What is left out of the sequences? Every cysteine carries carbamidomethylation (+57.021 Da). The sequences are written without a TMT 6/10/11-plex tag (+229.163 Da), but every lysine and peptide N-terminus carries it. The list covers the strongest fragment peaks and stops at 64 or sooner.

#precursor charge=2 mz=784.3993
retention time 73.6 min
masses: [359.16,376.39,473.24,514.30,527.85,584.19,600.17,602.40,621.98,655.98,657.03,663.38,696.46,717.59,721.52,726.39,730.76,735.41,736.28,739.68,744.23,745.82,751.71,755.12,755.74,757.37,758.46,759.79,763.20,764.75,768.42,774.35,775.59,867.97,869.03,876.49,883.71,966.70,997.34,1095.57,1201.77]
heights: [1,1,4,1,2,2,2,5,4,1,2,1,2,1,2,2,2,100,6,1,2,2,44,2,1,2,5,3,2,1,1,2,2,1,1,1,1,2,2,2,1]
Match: HFIS(ph)GDEPK (0.99)
Modified residues: phosphorylation on S4 | Chemical formula: C62[13C]8H109N14[15N]2O22P | Matched intensity: 53% | Source protein: 2',3'-cyclic-nucleotide 3'-phosphodiesterase (Cnp, P16330) | Neutral mass: 1566.784 Da | Order not fixed by the main ion series: H1-D6, P8-K9
Annotation:
473.24,y2
602.40,y3
1095.57,b7
757.37,y5-NH3
696.46,b4-H3PO4
997.34,b7-H3PO4
735.41,parent-H3PO4++
775.59,parent-H2O++

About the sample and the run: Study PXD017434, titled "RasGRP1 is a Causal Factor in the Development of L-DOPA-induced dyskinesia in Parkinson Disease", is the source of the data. In terms of species, the sample is from Mus musculus. Recorded for this sample: material: striatum; treatment: L-DOPA; extract: phosphopeptide enrichment (Fe-NTA). Peptides were generated by digestion with trypsin. Fragmentation by CID; spectra measured on Orbitrap Fusion. Low-resolution MS/MS; allow 0.5 m/z on fragment masses.